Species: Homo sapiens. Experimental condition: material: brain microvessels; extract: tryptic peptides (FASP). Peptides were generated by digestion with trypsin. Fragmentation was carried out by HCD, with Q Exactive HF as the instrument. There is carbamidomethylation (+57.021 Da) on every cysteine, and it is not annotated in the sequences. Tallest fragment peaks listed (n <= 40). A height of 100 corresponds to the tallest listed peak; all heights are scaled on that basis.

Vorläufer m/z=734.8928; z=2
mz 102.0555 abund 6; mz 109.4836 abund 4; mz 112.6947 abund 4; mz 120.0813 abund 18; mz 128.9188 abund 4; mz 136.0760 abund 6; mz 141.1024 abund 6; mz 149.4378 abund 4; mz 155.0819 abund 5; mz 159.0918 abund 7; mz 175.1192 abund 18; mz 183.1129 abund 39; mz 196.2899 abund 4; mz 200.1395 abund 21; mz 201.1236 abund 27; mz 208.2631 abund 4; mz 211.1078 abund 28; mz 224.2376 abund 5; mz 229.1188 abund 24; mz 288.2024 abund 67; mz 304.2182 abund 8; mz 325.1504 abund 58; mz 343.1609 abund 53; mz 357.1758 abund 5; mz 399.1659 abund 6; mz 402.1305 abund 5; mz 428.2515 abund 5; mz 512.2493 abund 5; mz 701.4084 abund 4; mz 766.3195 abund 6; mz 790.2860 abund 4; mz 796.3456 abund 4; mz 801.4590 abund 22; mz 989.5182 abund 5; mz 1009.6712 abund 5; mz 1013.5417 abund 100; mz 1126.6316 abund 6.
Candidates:
1. EVNIPDWIVDLR: high, 99%
Elemental formula: C67H105N17O20
Calculated mass: 1467.7722 Da
Mass error: -0.8 ppm
Explained intensity: 71%
Cleavages seen: 6 of 11
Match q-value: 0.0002
Source protein: Ribosomal biogenesis protein LAS1L (LAS1L, Q9Y4W2)
Residues: 144-155
Organism: Homo sapiens
Peptide ends: one end was not made by the enzyme
Residues whose order the peaks leave open: E1-V2, P5-D6, W7-D10
Assigned peaks:
a1	102.0555
immonium W	159.0918
y1	175.1192
a2	201.1236
b2-H2O	211.1078
b2	229.1188
y2	288.2024
b3-H2O	325.1504
b3	343.1609
PDW internal	399.1659
IPDW internal	512.2493
y6	801.4590
y8	1013.5417
y9	1126.6316